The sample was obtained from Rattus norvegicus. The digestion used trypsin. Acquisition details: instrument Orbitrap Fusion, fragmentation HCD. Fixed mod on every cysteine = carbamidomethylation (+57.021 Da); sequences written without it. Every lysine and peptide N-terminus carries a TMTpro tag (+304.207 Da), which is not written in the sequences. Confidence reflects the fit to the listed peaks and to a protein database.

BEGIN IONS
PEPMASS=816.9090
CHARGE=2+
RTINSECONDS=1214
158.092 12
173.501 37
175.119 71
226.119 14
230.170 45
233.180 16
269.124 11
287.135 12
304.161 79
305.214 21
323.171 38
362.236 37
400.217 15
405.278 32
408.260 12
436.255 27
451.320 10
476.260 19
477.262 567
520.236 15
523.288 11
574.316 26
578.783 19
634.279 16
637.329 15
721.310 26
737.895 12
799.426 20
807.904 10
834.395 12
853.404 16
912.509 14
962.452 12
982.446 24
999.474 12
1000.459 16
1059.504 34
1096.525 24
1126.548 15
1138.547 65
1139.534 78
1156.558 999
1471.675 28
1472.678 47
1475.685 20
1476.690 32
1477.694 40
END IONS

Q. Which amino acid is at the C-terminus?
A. The residue is arginine (R).

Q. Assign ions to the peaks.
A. 175.119 y1, 304.161 y2, 520.236 y4, 634.279 y5, 721.310 y6, 834.395 y7, 962.452 y8, 1059.504 y9, 1156.558 y10, 578.783 y10++, 362.236 b1, 477.262 b2, 574.316 b3, 799.426 b5, 912.509 b6, 158.092 y1-NH3, 287.135 y2-NH3, 1138.547 y10-H2O, 1139.534 y10-NH3, 807.904 parent-H2O++, 226.119 int. PQ, 323.171 int. PPQ, 436.255 int. PPQL, 523.288 int. PPQLS, 637.329 int. PPQLSN, 305.214 whole tag

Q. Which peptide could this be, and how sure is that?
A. GDPPQLSNSEER
Chance of being right: 99%